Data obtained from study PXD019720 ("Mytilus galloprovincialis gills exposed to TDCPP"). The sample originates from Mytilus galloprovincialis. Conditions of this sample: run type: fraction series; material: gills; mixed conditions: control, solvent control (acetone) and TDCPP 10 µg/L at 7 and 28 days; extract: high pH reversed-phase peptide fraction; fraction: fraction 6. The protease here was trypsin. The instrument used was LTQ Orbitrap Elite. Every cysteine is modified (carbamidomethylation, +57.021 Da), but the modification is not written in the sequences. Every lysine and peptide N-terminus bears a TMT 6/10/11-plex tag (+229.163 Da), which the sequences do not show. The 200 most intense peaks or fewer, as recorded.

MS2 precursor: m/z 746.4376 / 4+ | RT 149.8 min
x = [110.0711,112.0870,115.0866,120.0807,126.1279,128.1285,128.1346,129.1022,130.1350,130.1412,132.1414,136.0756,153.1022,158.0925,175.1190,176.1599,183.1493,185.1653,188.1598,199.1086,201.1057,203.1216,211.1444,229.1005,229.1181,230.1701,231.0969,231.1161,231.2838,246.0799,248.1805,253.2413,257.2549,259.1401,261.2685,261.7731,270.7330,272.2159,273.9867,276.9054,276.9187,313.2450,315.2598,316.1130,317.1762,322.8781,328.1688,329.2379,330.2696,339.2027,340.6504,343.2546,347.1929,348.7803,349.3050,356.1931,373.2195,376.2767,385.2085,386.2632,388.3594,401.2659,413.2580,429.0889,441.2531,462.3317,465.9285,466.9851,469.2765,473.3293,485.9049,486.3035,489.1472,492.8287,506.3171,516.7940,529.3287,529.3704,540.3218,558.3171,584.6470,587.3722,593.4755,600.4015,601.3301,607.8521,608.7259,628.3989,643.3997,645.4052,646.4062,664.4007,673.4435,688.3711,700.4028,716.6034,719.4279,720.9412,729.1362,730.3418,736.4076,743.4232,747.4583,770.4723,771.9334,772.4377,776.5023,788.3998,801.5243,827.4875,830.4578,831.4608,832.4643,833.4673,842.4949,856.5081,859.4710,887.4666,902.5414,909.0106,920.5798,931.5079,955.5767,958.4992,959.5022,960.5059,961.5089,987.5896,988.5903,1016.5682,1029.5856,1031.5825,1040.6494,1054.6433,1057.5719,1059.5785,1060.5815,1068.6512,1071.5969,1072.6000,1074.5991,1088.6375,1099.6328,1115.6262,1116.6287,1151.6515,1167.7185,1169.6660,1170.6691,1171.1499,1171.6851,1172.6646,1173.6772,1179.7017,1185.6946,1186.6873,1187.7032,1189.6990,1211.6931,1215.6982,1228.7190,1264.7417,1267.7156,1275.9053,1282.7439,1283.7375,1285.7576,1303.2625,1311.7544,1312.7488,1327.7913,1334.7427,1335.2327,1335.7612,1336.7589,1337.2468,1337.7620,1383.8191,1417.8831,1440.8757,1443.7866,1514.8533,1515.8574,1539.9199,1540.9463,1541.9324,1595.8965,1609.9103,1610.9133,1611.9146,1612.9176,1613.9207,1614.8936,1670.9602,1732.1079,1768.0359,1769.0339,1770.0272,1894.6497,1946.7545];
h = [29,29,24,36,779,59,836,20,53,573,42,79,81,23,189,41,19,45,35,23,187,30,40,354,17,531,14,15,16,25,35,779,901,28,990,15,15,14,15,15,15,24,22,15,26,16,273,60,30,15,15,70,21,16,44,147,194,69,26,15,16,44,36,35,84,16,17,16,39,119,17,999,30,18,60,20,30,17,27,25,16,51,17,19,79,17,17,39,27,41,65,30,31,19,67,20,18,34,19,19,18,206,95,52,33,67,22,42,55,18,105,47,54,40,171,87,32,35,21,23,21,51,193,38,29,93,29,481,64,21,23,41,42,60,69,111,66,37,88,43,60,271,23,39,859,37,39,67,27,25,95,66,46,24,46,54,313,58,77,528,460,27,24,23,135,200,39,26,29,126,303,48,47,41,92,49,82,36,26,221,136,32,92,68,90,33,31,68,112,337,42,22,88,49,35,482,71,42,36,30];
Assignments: 175.12 (y1 +R); 373.22 (y3 +PT); 486.30 (y4 +L); 601.33 (y5 +D); 700.40 (y6 +V); 529.33 (y7^2+ +K); 1228.72 (y9 +GN); 1327.79 (y10 +V); 664.40 (y10^2+); 1440.88 (y11 +L); 720.94 (y11^2+); 770.47 (y12^2+ +V); 1768.04 (y14 +PM); 329.24 (b1 +V); 801.52 (b3 +KD); 401.27 (b3^2+); 987.59 (b5 +AD); 1116.63 (b6 +E); 1215.70 (b7 +V); 1312.75 (b8 +P); 1443.79 (b9 +M); 771.93 (b10^2+ +V); 158.09 (y1-NH3); 259.14 (y2-NH3); 356.19 (y3-NH3); 469.28 (y4-NH3); 1211.69 (y9-NH3); 827.49 (y13-NH3^2+); 1088.64 (a6); 1187.70 (a7); 316.11 (internal-ADE); 328.17 (internal-VPM); 441.25 (internal-PMVL); 540.32 (internal-PMVLV); 628.40 (internal-VGNK); 112.09 (immonium R-NH3); 230.17 (tag ion); 126.13 (reporter ion); 128.13 (reporter ion); 128.13 (reporter ion); 130.14 (reporter ion); 130.14 (reporter ion); 988.59 (b5 iso1); 1769.03 (y14 iso1); 1770.03 (y14 iso2)
Call: VKDADEVPMVLVGNKVDLPTR
Confidence: 99%
Other possibilities: none
Modified residues: only the fixed ones; Molecular formula: C124[13C]12H231N30[15N]3O38S; Calculated mass: 2981.7192 Da; Backbone bonds with an ion: 16 of 20; Precursor neutral mass: 2981.721 Da; Order not fixed by the main ion series: K2-D3, A4-D5, G13-N14, P19-T20